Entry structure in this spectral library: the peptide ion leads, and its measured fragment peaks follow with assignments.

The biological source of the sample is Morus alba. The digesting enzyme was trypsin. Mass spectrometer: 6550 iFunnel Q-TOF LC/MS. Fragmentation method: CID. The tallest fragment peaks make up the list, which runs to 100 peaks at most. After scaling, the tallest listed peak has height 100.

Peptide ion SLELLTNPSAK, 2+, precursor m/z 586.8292
59.0585	13	?
60.0440	8	a1
71.0684	5	?
72.0801	17	?
86.0951	36	imm L/I
87.0560	7	imm N
102.0536	30	imm E
117.0931	21	?
136.0726	5	?
140.0668	23	?
147.0764	5	?
173.1279	100	a2
174.1246	14	?
199.1845	13	?
201.1203	58	b2
204.1295	12	?
215.1411	23	?
216.0996	8	?
225.1209	8	internal LE-H2O
227.0984	14	?
230.1317	7	?
238.1142	9	?
243.1341	10	internal LE
244.1639	13	?
260.1807	10	?
286.1676	10	?
294.1473	6	?
297.1448	4	?
300.1150	11	?
305.1790	7	y3
312.1532	7	b3-H2O
328.1233	11	?
330.1613	57	b3
331.1600	18	?
338.2052	10	?
345.2353	6	?
388.6540	11	?
398.2444	6	?
402.2284	16	y4
411.2598	6	?
415.2469	17	?
417.6723	5	?
425.2370	8	b4-H2O
443.2514	68	b4
444.2331	7	?
453.1986	5	?
468.7640	10	?
477.7675	27	y9-H2O^2
480.3204	5	?
486.7684	41	y9^2
487.2778	30	?
488.0373	5	?
499.2668	17	?
499.8543	6	?
515.3309	8	?
516.2762	23	y5
527.4786	7	?
528.3336	5	a5
529.3328	14	?
529.7467	16	?
535.2823	10	?
537.3063	4	?
538.3239	8	b5-H2O
538.5833	11	?
541.8633	9	?
551.3150	5	?
551.4500	5	?
553.2805	6	?
556.3334	28	b5
557.3293	18	?
557.8667	14	?
567.3099	8	?
577.3331	5	?
578.3273	5	precursor-NH3^2
599.3053	11	y6-H2O
608.2465	8	?
608.2882	11	?
615.6570	8	?
617.3247	100	y6
617.9886	7	?
639.3527	6	?
663.3615	6	?
675.2737	8	?
687.2239	6	?
696.3382	7	?
698.3483	4	?
703.4426	4	?
718.3911	4	?
730.4023	49	y7
731.4184	12	?
736.3794	7	?
759.2634	5	?
766.8458	6	?
771.9489	5	?
827.4612	9	?
843.5001	37	y8
871.4681	7	?
875.4310	10	?
954.5210	18	y9-H2O
972.5425	36	y9
P(correct): 99%

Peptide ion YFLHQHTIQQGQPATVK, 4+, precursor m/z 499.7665
70.0655	5	imm P
72.0800	8	imm V
74.0593	5	y1^2
84.0437	100	imm Q-NH3
86.0940	16	imm L/I
95.0615	4	?
101.0702	60	imm Q
101.1045	10	?
110.0679	5	?
112.0857	5	?
116.0701	5	?
120.0786	10	imm F
124.0386	8	?
129.0649	15	?
132.0795	6	?
136.0759	6	imm Y
141.1045	4	?
147.1125	18	y1
169.0600	5	?
170.0672	7	?
186.0859	23	?
212.1041	9	?
240.1057	4	?
246.1815	6	y2
258.1617	32	y5^2
262.0137	5	?
271.0724	4	?
283.1398	4	a2
284.1169	4	?
286.1557	18	?
296.1342	4	?
297.0479	5	?
311.1298	7	?
314.1453	15	internal QQG
338.1790	9	?
348.2327	4	?
350.1469	7	?
369.2084	4	?
373.6906	4	?
375.2105	4	?
387.2297	4	?
395.8729	16	?
399.6992	4	?
401.2515	4	?
412.2022	7	?
417.8794	6	?
418.2601	9	y4
419.2053	6	?
431.5377	5	?
433.2329	4	?
437.2242	5	?
441.8040	5	?
442.2264	5	?
446.5573	7	?
451.8929	9	b11^3
452.5497	4	?
457.5658	8	?
458.1162	6	?
462.2378	7	?
464.2286	9	b7^2
464.7243	10	?
473.2357	9	?
477.7763	6	?
489.2556	5	?
491.7633	8	?
497.3084	7	y5-H2O
507.2416	4	?
512.2330	6	?
515.3185	97	y5
520.7792	6	b8^2
525.2438	5	?
571.3003	5	?
575.7767	4	?
576.2935	6	b9-NH3^2
584.2703	4	?
584.7962	21	b9^2
585.8086	4	?
587.8073	5	?
593.3077	8	?
593.8186	6	?
596.3090	8	?
648.8241	15	b10^2
649.3179	9	?
649.8357	4	?
663.3373	7	?
668.8283	15	b11-NH3^2
677.3376	42	b11^2
683.3720	11	y7-NH3
685.8433	14	?
689.3510	4	b5
690.3212	4	?
700.3914	5	y7
714.3799	10	?
724.3336	4	?
724.8309	6	?
741.8673	8	?
793.4017	4	?
884.4189	5	?
1033.5520	4	?
1041.5225	5	?
P(correct): 99%

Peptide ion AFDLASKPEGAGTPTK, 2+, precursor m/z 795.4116
70.0648	62	imm P
86.0940	73	imm L/I
120.5019	12	?
129.1053	13	?
130.0860	39	y1-NH3
133.0857	21	?
157.1323	43	?
191.1173	37	a2
217.0979	5	?
219.1130	34	b2
246.1301	41	?
256.1664	31	?
266.1115	34	?
289.0240	70	?
300.1520	30	?
325.9964	38	?
334.1383	30	b3
345.2130	74	y3
349.1893	16	?
360.1405	47	?
371.1861	54	?
387.1435	13	?
419.2158	5	?
425.9542	9	?
427.9792	52	?
436.9044	6	?
440.2127	29	?
446.2103	10	?
447.2288	81	b4
456.3905	6	?
477.7928	14	?
485.2724	6	y5-H2O
503.2811	47	y5
518.2683	41	b5
519.2568	14	?
521.4385	48	?
523.4742	24	?
551.2249	49	?
556.3009	10	y6-H2O
561.7465	12	?
563.7762	47	b12-H2O^2
564.5959	7	?
572.3048	84	y12^2
572.3549	8	?
587.2746	24	b6-H2O
605.2959	17	b6
615.1522	35	?
628.8331	41	?
631.5575	16	?
631.5843	13	?
641.4234	5	?
649.3228	6	?
675.3642	6	?
686.8572	51	?
722.3489	33	b15^2
728.3391	37	?
733.3854	18	b7
741.9240	5	?
750.5470	25	?
750.7646	44	?
774.8083	12	?
777.9647	27	?
786.4088	100	precursor-H2O^2
786.7657	19	?
787.6722	23	?
792.5638	37	?
792.6996	10	?
797.3217	10	?
800.0110	11	?
811.0112	17	?
813.4266	24	b8-NH3
819.3008	22	?
819.4003	25	?
824.1691	6	?
834.4506	10	?
839.4169	54	y9-H2O
857.4486	74	y9
887.7448	7	?
896.6417	23	?
897.4443	14	?
914.4753	11	?
945.4698	34	?
1048.4514	5	?
1054.5432	7	y11-H2O
1072.5646	13	y11
1073.5436	32	?
1074.1930	6	?
1143.6041	21	y12
1145.8495	36	?
1240.5560	9	?
1246.6149	13	?
1315.5087	8	?
1371.7231	8	y14
1583.0374	5	?
P(correct): 99%

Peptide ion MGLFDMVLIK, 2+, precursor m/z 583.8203
56.0485	21	?
61.0088	24	?
70.0647	15	?
72.0801	37	imm V
84.0784	10	?
85.0846	22	?
86.0941	100	imm L/I
87.0524	20	?
104.0516	63	imm M
110.0702	13	?
116.0490	13	?
120.0787	47	imm F
129.0999	13	y1-H2O
136.0750	13	?
147.1132	29	y1
157.0949	26	?
161.0744	10	a2
183.1456	10	?
189.0671	71	b2
207.1090	26	?
215.1387	17	?
225.1191	22	?
228.1345	14	?
237.1100	12	?
244.1361	11	?
255.1604	12	?
260.1980	19	y2
273.1660	12	?
285.2299	16	?
290.1590	12	?
302.1512	63	b3
312.1602	12	?
312.2602	16	?
357.2333	11	?
358.6899	17	?
374.2916	12	?
414.2028	15	?
414.2659	12	?
416.3222	11	?
421.2296	18	?
430.8238	38	?
438.7343	20	?
442.1247	19	?
449.2171	13	b4
464.9161	11	?
466.5291	13	?
472.2381	16	?
489.7837	28	y8^2
493.2002	23	?
494.2151	16	?
495.8707	23	?
500.2037	11	?
504.2881	12	?
517.2695	11	?
529.2801	18	?
539.2821	11	?
541.7395	14	?
562.6276	12	?
562.9681	15	?
571.3107	15	?
574.2845	14	?
594.8196	18	?
597.7648	23	?
602.3254	21	?
619.2870	26	?
622.8109	13	?
623.3395	20	?
631.6777	22	?
633.3229	28	?
636.3117	13	?
653.3007	16	?
659.3617	23	?
669.7762	10	?
675.3693	10	?
687.8584	21	?
688.3515	12	?
696.3097	28	?
696.8511	24	?
697.3648	29	?
717.3721	16	?
718.4149	36	y6
720.6919	19	?
725.3430	36	?
734.8592	26	?
735.9955	11	?
739.4074	11	?
753.3835	25	?
754.4131	15	?
760.9160	15	?
776.3531	13	b7-H2O
815.4406	21	?
827.3944	11	?
833.4315	14	?
865.4812	34	y7
866.4830	46	?
876.4634	10	?
899.8925	12	?
979.5671	13	?
1035.5820	48	y9
1237.6075	14	?
P(correct): 99%